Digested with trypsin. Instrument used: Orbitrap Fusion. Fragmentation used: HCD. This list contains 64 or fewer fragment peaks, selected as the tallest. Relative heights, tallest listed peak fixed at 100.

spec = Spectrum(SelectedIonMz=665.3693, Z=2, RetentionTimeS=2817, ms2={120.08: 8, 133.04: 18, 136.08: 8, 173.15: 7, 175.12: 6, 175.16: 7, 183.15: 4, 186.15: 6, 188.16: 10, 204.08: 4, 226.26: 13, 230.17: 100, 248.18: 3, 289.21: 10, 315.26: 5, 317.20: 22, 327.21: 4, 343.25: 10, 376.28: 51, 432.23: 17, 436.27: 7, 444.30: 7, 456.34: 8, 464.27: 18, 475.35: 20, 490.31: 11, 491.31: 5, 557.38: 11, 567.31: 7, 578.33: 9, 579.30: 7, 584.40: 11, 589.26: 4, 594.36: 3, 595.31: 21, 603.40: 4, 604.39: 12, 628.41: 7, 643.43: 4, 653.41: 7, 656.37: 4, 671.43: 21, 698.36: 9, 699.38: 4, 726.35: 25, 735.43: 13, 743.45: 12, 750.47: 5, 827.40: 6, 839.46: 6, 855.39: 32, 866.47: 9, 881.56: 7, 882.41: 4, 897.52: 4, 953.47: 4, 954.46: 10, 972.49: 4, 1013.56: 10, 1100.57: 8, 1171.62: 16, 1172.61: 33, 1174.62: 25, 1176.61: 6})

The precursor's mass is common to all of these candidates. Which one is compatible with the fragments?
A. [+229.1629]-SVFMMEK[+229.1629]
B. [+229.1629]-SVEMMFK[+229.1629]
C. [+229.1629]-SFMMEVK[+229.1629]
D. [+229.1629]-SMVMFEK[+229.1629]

C

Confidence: 99%
Ions assigned: 120.08 -> immonium F, 230.17 -> whole tag, 289.21 -> a(1), 317.20 -> b(1), 376.28 -> y(1), 436.27 -> a(2), 464.27 -> b(2), 475.35 -> y(2), 567.31 -> a(3), 595.31 -> b(3), 604.39 -> y(3), 656.37 -> precursor-18^2, 698.36 -> a(4), 726.35 -> b(4), 735.43 -> y(4), 827.40 -> a(5), 855.39 -> b(5), 866.47 -> y(5), 954.46 -> b(6)